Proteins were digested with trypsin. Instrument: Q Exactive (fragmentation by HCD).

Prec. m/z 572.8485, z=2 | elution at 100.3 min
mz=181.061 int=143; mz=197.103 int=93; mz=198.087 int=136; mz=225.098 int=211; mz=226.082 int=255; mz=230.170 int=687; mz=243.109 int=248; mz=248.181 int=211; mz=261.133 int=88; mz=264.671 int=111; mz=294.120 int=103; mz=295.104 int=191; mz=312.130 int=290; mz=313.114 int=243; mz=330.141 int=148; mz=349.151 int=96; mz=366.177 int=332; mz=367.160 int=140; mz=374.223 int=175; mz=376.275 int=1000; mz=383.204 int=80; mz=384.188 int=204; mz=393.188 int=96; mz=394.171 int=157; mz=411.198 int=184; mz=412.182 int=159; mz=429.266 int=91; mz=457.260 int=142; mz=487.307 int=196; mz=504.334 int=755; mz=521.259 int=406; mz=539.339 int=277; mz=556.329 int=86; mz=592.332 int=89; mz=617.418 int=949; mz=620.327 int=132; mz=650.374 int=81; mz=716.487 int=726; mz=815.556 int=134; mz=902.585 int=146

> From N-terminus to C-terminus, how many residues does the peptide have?
Peptide length = 8 residues.

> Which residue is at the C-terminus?
Lysine, written K.

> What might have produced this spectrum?
QNSVVLQK[TMT6plex] (very high, 99%)

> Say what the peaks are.
225.10 → b2-H2O
226.08 → b2-NH3
230.17 → whole tag
243.11 → b2
312.13 → b3-H2O
313.11 → b3-NH3
330.14 → b3
376.28 → y1
411.20 → b4-H2O
412.18 → b4-NH3
487.31 → y2-NH3
504.33 → y2
617.42 → y3
716.49 → y4
815.56 → y5
902.59 → y6

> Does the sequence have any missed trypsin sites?
Zero.

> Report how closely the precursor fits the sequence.
The calculated m/z equals 572.8480; accordingly, the error equals +0.9 ppm.

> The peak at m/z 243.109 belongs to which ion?
What appears at m/z 243.109 is b2, namely the first 2 residues (QN), charge 1+.